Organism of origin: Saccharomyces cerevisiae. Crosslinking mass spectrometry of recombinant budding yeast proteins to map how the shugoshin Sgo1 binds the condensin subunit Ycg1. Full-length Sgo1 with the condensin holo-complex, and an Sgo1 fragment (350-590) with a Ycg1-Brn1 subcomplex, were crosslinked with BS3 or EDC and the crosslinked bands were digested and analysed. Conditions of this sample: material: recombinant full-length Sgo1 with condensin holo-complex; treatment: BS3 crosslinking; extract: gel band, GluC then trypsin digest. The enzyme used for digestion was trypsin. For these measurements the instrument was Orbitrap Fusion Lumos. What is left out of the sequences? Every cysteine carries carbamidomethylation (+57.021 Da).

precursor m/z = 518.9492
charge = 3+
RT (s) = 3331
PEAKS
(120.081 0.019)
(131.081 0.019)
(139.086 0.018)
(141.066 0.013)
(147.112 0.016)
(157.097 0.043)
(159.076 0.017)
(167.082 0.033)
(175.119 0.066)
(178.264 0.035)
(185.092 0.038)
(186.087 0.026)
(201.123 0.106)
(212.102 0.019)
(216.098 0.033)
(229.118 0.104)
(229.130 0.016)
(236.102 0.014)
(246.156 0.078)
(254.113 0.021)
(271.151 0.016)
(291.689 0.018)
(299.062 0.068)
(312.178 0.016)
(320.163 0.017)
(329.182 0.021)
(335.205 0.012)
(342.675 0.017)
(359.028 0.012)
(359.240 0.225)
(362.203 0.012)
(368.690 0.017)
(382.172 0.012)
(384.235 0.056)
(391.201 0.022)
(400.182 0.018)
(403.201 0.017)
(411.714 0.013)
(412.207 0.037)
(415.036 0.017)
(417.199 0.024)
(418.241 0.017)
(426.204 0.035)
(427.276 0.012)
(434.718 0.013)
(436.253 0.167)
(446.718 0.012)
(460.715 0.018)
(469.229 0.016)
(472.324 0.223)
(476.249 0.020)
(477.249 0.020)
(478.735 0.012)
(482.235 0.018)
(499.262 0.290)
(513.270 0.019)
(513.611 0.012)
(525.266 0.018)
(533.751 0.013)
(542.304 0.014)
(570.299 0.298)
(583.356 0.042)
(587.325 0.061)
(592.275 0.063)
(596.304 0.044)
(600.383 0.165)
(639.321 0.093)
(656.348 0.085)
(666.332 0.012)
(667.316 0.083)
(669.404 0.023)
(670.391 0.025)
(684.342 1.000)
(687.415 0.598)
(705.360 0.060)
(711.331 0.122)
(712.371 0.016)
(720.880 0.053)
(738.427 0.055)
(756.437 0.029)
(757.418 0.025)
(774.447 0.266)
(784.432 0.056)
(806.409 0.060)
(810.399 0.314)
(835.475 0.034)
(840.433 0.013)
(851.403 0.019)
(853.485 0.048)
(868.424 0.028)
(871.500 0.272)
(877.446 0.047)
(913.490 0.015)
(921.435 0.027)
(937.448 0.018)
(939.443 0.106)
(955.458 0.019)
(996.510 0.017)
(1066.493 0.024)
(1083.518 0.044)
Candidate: RNLDANPSSQIIAR (secure, 99%)
Elemental formula: C64H111N23O22
Explained intensity: 73%
Cleavages seen: 12 of 13
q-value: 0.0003
Protein: Structural maintenance of chromosomes protein 2 (SMC2, P38989)
Organism: Saccharomyces cerevisiae
Observed mass: 1553.826 Da
Order not fixed by the main ion series: R1-N2
Annotated peaks:
- internal PS-CO, 157.097
- internal PS-H2O, 167.082
- y1+, 175.119
- internal PS, 185.092
- internal AN, 186.087
- internal LD-CO, 201.123
- internal NP, 212.102
- internal SQ, 216.098
- internal LD, 229.118
- y2-NH3+, 229.130
- y2+, 246.156
- b2+, 271.151
- internal SQI, 329.182
- y6-H2O++, 335.205
- b6++, 342.675
- y3+, 359.240
- b3+, 384.235
- b7++, 391.201
- internal PSSQ, 400.182
- b8-NH3++, 426.204
- b8++, 434.718
- y8++, 436.253
- b9-H2O++, 469.229
- y4+, 472.324
- b4-NH3+, 482.235
- b4+, 499.262
- parent-NH3+++, 513.270
- b10-NH3++, 533.751
- a5+, 542.304
- b5+, 570.299
- y5-NH3+, 583.356
- y5+, 600.383
- a6+, 656.348
- b6-H2O+, 666.332
- b6-NH3+, 667.316
- y6-H2O+, 669.404
- y6-NH3+, 670.391
- b6+, 684.342
- y6+, 687.415
- y7-H2O+, 756.437
- y7-NH3+, 757.418
- y7+, 774.447
- a8+, 840.433
- b8-NH3+, 851.403
- y8-H2O+, 853.485
- b8+, 868.424
- y8+, 871.500
- b9-H2O+, 937.448
- b9+, 955.458
- b10-NH3+, 1066.493
- b10+, 1083.518